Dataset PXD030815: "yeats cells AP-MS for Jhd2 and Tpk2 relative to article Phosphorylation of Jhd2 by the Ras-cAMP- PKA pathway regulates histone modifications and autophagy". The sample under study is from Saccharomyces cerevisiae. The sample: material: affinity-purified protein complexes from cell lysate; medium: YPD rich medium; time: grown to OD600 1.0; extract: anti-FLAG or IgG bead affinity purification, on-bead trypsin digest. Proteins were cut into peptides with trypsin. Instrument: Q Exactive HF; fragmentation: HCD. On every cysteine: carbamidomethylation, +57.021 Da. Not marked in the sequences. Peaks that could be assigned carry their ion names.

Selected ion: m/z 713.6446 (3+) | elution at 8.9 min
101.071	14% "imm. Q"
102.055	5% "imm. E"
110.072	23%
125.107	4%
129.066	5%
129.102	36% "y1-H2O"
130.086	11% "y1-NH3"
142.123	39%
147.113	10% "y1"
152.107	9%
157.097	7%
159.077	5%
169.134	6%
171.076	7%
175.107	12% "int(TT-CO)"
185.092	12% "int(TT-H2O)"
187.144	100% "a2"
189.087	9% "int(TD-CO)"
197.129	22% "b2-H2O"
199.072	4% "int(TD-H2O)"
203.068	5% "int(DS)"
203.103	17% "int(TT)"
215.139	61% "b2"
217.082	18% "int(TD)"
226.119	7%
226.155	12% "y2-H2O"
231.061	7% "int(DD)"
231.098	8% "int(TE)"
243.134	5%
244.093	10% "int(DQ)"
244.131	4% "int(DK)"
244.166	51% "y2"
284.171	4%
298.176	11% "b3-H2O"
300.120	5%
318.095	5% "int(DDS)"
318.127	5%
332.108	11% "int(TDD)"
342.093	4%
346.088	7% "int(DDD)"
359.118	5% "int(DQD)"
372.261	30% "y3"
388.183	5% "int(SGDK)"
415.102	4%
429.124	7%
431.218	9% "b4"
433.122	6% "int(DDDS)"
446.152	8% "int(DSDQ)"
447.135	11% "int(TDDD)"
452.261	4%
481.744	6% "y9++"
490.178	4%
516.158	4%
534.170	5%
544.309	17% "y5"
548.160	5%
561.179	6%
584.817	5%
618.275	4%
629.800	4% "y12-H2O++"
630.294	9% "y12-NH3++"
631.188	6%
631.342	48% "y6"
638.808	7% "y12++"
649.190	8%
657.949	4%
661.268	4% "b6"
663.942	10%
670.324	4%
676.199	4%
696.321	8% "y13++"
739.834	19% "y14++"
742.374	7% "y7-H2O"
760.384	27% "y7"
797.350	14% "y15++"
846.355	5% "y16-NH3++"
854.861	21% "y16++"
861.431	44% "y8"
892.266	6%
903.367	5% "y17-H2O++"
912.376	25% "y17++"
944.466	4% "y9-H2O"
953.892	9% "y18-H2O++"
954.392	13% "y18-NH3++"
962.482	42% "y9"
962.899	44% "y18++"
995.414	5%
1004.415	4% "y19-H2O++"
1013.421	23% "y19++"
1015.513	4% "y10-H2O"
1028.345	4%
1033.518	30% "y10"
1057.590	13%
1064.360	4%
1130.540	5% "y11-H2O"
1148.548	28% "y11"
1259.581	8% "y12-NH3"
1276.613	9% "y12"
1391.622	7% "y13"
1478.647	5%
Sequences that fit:
  ITTDDDSDQDATTESGDKPK - 0.99
Mods: none | Monoisotopic mass: 2137.9135 Da | Intensity explained: 80% | Protein: Pheromone-processing carboxypeptidase KEX1 (KEX1, P09620) | Termini: one end was not made by the enzyme | Order taken from the database: G16-D17